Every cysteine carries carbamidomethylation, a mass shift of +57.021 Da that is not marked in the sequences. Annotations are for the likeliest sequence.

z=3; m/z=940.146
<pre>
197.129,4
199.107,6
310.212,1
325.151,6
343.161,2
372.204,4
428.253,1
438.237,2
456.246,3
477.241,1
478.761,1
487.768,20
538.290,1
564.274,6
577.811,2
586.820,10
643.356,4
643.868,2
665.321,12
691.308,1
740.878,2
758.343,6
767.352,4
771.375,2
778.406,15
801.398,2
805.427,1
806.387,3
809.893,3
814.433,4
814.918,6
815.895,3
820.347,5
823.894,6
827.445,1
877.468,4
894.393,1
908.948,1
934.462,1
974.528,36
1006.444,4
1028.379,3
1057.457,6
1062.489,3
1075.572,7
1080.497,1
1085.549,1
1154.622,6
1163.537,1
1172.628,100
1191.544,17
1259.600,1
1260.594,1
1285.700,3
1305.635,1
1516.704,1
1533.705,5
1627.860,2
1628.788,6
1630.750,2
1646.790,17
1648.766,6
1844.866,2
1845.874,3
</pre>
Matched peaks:
int PV	197.129
int PT	199.107
int PVL	310.212
int PSGT	343.161
b3	372.204
int PSGTL	456.246
y5	477.241
y10-H2O 2+	478.761
y10 2+	487.768
y11 2+	538.290
y6	564.274
y12-H2O 2+	577.811
y12 2+	586.820
y13 2+	643.356
y7	665.321
int PSSQQY	691.308
b14-H2O 2+	758.343
b14 2+	767.352
b7	771.375
y8	778.406
y17-H2O 2+	805.427
y17 2+	814.433
b15 2+	823.894
y9	877.468
precursor-NH3 3+	934.462
y10	974.528
b9	1062.489
y11	1075.572
y12-H2O	1154.622
y12	1172.628
b10	1191.544
y13	1285.700
b14	1533.705
y17	1627.860
b15-H2O	1628.788
b15	1646.790
b17	1844.866
b17 isotope	1845.874
ID: GKWPSSQQYEPSGTLPTPVLTSSAGSR, secure, 99%
Formula: C123H192N34O42
Theoretical neutral mass: 2817.3933 Da
Bonds covered: 13 of 26
Protein match: Chromodomain-helicase-DNA-binding protein 6 (CHD6, Q8TD26)
Residues: 2111-2137
Organism: Homo sapiens
Precursor neutral mass: 2817.416 Da
Residues the ladder does not order: G1-W3, P4-Q7, Q8-Y9, P11-T14, S23-R27

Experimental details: The sample under study is from Homo sapiens. Sample details: strain: HEK293T; material: cells. The digestion used trypsin. Acquired with HCD fragmentation.